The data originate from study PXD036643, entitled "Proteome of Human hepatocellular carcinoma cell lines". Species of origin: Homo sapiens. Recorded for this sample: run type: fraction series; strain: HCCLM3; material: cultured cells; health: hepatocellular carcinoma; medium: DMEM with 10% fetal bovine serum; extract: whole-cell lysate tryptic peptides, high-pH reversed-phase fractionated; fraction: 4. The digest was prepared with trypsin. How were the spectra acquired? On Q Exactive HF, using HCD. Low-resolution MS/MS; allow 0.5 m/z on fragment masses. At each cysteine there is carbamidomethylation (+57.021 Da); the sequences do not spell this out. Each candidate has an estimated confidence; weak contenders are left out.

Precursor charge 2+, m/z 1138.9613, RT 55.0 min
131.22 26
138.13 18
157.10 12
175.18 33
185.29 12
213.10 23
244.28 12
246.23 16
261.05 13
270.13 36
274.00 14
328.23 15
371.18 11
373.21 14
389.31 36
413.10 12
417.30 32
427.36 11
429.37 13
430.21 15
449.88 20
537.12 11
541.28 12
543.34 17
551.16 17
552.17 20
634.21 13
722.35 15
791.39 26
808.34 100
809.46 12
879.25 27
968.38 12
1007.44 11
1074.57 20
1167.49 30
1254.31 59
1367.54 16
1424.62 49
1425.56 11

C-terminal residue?
The residue is arginine (R).

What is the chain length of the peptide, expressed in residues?
It contains 19 residues.

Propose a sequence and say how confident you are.
LCPDGFYGLSCQAPCTCDR [very high, 99%]

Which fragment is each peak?
y1-H2O	157.10
y1	175.18
a2	246.23
b2	274.00
b3	371.18
b5	543.34
y4	551.16
y6-NH3	791.39
y6	808.34
y6 isotope	809.46
y7	879.25
y8	1007.44
y9	1167.49
y10	1254.31
y11	1367.54
y12	1424.62
y12 isotope	1425.56

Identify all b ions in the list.
b2, b3 and b5.

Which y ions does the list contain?
y1, y4, y6, y7, y8, y9, y10, y11 and y12.

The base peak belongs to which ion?
The peak at m/z 808.34 is y6: the last 6 residues (PCTCDR), charge 1+.